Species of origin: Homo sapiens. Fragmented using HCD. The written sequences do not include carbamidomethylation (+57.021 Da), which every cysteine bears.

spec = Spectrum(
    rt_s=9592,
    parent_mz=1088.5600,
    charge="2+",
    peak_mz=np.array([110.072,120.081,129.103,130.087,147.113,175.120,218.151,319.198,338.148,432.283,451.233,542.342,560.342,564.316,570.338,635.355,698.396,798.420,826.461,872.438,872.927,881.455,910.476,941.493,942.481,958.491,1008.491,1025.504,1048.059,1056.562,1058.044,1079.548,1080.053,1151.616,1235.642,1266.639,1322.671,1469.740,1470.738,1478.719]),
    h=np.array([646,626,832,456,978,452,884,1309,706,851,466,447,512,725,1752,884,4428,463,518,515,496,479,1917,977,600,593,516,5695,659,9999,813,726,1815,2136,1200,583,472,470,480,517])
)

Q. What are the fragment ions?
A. imm. F 120.08 | y1-H2O 129.10 | y1-NH3 130.09 | y1 147.11 | y2 218.15 | y3 319.20 | y4 432.28 | a5 542.34 | y5 560.34 | b5 570.34 | b6 698.40 | b15++ 872.93 | b8 910.48 | b9 1025.50 | prec-CH4SO++ 1056.56 | prec-H2O++ 1079.55 | prec-NH3++ 1080.05 | y10 1151.62 | b11 1235.64 | y11 1266.64 | b12 1322.67 | b13 1469.74 | b13 M+1 1470.74 | y13 1478.72

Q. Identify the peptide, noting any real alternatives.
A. RNVTVQPDDPISFM(ox)QLTAK
P(correct): 99%

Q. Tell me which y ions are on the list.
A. y1, y2, y3, y4, y5, y10, y11 and y13.

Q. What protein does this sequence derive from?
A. Coatomer subunit beta (COPB1, P53618), residues 661 to 679.

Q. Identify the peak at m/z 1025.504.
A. The signal at m/z 1025.504 is annotated b9: the first 9 residues (RNVTVQPDD), charge 1+.

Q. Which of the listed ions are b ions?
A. b5, b6, b8, b9, b11, b12, b13 and b15.